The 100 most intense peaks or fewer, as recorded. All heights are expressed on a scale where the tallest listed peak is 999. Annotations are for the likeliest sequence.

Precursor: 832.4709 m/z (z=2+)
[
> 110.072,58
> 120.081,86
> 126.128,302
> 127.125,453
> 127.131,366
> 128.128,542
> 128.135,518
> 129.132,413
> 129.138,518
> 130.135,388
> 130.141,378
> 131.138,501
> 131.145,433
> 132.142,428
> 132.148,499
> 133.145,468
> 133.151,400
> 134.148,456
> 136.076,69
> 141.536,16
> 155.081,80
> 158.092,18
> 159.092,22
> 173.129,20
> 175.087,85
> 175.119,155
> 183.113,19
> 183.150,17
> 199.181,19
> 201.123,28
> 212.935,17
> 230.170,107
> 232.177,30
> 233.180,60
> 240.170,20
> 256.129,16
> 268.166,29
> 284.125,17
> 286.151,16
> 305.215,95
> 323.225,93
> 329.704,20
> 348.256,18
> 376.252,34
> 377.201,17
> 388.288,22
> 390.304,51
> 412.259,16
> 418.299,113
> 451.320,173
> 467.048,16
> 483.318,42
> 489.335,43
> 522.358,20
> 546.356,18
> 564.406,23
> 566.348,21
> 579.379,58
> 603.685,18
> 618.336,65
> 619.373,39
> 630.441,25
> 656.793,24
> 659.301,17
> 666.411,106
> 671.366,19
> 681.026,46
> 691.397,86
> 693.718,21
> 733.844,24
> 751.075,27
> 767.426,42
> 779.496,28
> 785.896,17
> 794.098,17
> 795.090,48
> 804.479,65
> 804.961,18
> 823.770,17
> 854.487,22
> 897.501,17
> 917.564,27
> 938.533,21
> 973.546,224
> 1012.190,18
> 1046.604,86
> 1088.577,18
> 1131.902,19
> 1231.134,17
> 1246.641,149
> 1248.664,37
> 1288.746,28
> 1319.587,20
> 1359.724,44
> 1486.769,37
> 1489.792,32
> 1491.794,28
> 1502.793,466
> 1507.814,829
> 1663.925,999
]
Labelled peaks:
175.119  y(1)
618.336  y(4)
973.546  y(7)
1088.577  y(8)
1246.641  y(10)
418.299  b(1)
489.335  b(2)
691.397  b(4)
804.479  b(5)
917.564  b(6)
1046.604  b(7)
158.092  y(1)-NH3
286.151  y(2)-NH3
390.304  a(1)
1663.925  p
159.092  imm W
305.215  whole tag
126.128  reporter ion
127.125  reporter ion
127.131  reporter ion
128.128  reporter ion
128.135  reporter ion
129.132  reporter ion
129.138  reporter ion
130.135  reporter ion
130.141  reporter ion
131.138  reporter ion
131.145  reporter ion
132.142  reporter ion
132.148  reporter ion
133.145  reporter ion
133.151  reporter ion
134.148  reporter ion
Sequence: [TMTpro]-LASDLLEW[Oxidation]IQR 0.75
Measured neutral mass: 1662.927 Da

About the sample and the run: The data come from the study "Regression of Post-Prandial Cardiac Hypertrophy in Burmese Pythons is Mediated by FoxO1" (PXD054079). The specimen is from Python bivittatus. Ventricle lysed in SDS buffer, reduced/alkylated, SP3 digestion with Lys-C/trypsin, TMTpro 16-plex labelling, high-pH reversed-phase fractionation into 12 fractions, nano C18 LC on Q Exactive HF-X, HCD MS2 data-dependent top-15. Sample details: material: heart ventricle tissue; mixed: pooled feeding timepoints (TMT multiplex). The digestion used trypsin. MS instrument: Q Exactive HF-X. Processing: isotope clusters collapsed and converted to charge 1; other peaks left as measured.